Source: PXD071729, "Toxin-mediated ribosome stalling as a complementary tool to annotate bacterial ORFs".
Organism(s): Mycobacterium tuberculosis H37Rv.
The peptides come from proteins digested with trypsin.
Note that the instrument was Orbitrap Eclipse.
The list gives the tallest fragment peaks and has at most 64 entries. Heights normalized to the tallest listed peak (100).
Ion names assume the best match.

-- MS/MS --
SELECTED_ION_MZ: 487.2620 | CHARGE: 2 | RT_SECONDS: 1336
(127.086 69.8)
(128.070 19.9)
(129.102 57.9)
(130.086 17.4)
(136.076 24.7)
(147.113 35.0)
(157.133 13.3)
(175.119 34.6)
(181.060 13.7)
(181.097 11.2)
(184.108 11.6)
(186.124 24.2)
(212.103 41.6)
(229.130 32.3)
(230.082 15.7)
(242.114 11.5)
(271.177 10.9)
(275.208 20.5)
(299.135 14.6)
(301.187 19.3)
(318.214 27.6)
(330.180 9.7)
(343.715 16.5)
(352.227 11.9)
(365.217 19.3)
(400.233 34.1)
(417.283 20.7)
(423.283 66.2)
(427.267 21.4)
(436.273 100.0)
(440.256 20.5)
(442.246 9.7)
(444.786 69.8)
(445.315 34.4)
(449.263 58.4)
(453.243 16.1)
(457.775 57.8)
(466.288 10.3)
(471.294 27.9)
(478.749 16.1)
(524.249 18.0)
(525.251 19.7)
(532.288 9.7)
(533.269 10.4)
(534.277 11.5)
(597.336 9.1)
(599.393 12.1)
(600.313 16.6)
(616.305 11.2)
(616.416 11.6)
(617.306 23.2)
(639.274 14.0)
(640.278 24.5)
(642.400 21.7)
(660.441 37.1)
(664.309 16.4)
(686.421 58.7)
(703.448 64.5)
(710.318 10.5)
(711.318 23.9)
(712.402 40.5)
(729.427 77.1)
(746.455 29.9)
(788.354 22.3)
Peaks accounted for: 175.119 (y1) | 229.130 (y2-17) | 330.180 (y3-17) | 442.246 (b4) | 478.749 (precursor-17^2+) | 532.288 (y5)
Candidates, best first:
#1 RGLDANTAR (90%)
Modified residues: none; Calculated monoisotopic mass: 972.5101 Da; Precursor mass error: -0.7 ppm; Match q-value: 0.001; Organism: Mycobacterium tuberculosis; Observed mass: 972.509 Da